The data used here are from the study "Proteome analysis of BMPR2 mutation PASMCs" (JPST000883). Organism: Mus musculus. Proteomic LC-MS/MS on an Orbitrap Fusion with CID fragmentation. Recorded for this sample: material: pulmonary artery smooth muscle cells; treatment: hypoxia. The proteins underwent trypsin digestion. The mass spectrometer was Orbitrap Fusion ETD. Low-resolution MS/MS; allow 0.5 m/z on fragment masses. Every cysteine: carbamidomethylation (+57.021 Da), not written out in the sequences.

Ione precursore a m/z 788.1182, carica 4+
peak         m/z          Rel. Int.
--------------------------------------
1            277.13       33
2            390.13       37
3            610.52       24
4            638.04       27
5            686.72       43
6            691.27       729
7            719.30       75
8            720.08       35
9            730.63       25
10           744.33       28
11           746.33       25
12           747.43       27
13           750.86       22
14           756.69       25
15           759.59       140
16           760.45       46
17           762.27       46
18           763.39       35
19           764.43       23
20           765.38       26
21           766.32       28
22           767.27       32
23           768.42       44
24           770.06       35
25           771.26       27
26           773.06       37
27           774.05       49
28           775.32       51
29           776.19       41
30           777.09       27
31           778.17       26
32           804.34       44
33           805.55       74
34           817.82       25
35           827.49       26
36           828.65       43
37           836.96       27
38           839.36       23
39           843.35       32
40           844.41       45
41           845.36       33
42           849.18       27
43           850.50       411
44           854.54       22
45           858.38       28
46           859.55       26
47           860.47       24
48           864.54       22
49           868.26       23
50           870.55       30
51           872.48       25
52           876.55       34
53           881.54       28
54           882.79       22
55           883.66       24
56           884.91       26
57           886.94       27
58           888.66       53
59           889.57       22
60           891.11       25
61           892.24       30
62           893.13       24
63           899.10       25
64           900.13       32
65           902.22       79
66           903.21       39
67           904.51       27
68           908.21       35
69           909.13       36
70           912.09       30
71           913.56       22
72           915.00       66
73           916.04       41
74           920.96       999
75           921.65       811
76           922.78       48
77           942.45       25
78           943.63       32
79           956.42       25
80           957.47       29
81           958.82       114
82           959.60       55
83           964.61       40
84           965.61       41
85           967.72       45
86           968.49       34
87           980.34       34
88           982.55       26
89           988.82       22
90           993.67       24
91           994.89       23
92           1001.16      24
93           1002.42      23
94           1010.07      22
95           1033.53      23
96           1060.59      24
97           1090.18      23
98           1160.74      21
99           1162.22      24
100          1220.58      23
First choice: EFIPDPQGSNMMFAFFAQHFTHQFFK [very likely]
Modifications: none | Formula: C150H201N35O37S2 | Theoretical neutral mass: 3148.4364 Da | Precursor error: +2.3 ppm | Share of listed intensity explained: 38% | Backbone bonds with an ion: 3 of 25 | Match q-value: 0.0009 | Taxon: Mus musculus | Order taken from the database: E1-I3, P4-D5, P6-Q7, G8-K26
Fragment assignments: y21(3+) (850.50); y23(3+) (920.96); b3 (390.13); b7 (827.49); b16-H2O(2+) (921.65); y24(3+) or y15-H2O(2+) (958.82)